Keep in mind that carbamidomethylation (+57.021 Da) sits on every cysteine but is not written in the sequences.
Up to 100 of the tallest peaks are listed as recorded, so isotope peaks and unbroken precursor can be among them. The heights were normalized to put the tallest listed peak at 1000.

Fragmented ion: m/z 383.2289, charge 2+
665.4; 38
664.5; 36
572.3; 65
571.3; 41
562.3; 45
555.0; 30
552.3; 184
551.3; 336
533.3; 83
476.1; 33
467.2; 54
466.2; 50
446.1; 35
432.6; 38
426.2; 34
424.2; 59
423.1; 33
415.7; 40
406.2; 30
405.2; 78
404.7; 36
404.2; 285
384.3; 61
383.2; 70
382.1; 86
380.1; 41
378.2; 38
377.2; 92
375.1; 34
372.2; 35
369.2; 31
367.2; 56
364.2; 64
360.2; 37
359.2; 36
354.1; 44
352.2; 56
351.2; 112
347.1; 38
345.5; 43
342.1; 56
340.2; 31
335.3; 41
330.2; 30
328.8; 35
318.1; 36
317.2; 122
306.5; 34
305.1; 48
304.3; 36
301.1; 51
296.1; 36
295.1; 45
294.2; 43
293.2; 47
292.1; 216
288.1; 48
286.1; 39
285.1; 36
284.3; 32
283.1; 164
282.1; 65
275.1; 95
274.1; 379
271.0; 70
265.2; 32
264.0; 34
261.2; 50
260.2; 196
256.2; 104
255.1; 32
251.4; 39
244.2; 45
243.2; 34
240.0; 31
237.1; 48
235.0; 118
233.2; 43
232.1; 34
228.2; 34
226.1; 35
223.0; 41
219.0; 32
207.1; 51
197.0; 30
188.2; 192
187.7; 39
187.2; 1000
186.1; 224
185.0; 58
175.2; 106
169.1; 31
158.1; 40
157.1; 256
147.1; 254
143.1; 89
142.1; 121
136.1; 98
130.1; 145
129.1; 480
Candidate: TIFSGLK
Reliability: firm, 99%
Mass error: +0.0 ppm
Explained intensity: 32%
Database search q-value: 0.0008
Protein match: Uncharacterized protein (Tery_1239, Q116I5)
Residues: 287-293
Order not shown by the fragments: T1-I2
Peak assignments: [(129.1, "y1-H2O"), (147.1, "y1"), (187.2, "a2"), (260.2, "y2"), (317.2, "y3"), (404.2, "y4"), (533.3, "y5-H2O"), (551.3, "y5")]

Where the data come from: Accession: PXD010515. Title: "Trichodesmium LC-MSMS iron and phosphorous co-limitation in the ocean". The sample comes from Trichodesmium erythraeum IMS101. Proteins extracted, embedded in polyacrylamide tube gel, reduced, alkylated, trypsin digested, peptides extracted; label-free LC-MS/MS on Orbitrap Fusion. Sample conditions: strain: IMS101. Digestion protease: trypsin. The spectra were recorded on Orbitrap Fusion. Low-resolution MS/MS; allow 0.5 m/z on fragment masses.